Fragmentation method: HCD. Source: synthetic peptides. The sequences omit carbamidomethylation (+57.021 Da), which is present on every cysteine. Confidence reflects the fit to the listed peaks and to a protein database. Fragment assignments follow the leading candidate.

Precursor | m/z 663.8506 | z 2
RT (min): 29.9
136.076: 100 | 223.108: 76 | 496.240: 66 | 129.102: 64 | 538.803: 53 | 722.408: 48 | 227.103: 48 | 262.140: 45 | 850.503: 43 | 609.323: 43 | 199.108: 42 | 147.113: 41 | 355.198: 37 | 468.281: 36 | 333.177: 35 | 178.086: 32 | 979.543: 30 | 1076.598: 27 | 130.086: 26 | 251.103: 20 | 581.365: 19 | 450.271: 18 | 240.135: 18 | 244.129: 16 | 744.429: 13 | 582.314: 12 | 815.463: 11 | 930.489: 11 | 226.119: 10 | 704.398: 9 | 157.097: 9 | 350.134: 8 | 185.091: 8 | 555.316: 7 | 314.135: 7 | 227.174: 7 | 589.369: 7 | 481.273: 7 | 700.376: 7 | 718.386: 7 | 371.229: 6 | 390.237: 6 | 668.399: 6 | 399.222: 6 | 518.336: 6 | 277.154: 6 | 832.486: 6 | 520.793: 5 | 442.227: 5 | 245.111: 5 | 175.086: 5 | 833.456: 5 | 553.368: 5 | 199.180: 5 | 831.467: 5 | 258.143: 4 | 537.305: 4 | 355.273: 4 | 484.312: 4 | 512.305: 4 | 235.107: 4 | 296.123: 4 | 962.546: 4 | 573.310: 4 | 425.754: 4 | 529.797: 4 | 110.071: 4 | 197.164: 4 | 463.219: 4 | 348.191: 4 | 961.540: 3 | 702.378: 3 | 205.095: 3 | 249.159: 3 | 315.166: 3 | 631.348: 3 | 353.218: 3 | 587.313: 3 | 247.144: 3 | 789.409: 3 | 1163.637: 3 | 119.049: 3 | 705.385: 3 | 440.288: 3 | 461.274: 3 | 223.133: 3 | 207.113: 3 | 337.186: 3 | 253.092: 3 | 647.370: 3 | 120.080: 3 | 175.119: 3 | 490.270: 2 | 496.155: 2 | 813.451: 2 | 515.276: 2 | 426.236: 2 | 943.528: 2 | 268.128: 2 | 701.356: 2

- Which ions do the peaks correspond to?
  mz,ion
129.102,y1-18
130.086,y1-17
136.076,immonium Y
147.113,y1
157.097,SP-28 internal
185.091,SP internal
199.108,PE-28 internal
199.180,LI-28 internal
207.113,YA-28 internal
223.108,a2
227.103,PE internal
227.174,LI internal
235.107,YA internal
240.135,EK-18 internal
244.129,y2-18
245.111,y2-17
249.159,IY-28 internal
251.103,b2
258.143,EK internal
262.140,y2
277.154,IY internal
296.123,SPE-18 internal
314.135,SPE internal
315.166,y3-18
333.177,y3
337.186,PEK-18 internal
348.191,IYA internal
350.134,YAD internal
353.218,EKL-18 internal
355.198,PEK internal
355.273,KLI internal
371.229,EKL internal
390.237,LIY internal
425.754,y7(2+)
442.227,SPEK internal
461.274,LIYA internal
463.219,IYAD internal
468.281,PEKL internal
481.273,y8-18(2+)
484.312,EKLI internal
496.240,y4
518.336,KLIY internal
529.797,y9-18(2+)
538.803,y9(2+)
573.310,y10-18(2+)
581.365,PEKLI internal
582.314,y10(2+)
609.323,y5
701.356,b6-17
704.398,y6-18
705.385,y6-17
722.408,y6
744.429,PEKLIY internal
813.451,b7-18
831.467,b7
832.486,y7-18
850.503,y7
961.540,y8-18
962.546,y8-18 13C
979.543,y8
1076.598,y9
1163.637,y10

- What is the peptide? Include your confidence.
  1. YSPEKLIYADK (prob. 0.99)